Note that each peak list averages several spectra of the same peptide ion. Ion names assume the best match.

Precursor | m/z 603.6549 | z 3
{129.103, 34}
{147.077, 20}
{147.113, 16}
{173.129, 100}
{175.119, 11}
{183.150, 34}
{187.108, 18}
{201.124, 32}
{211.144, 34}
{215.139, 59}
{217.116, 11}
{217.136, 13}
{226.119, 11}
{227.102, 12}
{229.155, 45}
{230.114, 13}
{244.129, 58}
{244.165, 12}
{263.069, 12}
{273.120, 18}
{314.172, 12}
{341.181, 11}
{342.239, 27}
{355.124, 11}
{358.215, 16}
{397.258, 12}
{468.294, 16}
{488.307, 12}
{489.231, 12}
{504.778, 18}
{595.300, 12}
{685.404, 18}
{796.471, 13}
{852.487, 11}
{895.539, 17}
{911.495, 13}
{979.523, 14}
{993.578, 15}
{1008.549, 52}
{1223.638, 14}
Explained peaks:
147.113: y1 +K
397.258: y3 +HL
468.294: y4 +A
796.471: y7 +SQI
911.495: y8 +D
1008.549: y9 +P
504.778: y9^2
1223.638: y11 +NT
201.124: b2 +SL
129.103: y1-H2O
173.129: a2
273.120: TNG internal
Peptide call: SLTNGINTPDSQIAHLK - 0.99
Molecular formula: C77H129N23O27; Calculated monoisotopic mass: 1807.9428 Da; Explained intensity: 38%; Backbone bonds with an ion: 8 of 16

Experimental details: Species: Escherichia coli. Fragmentation was done with HCD.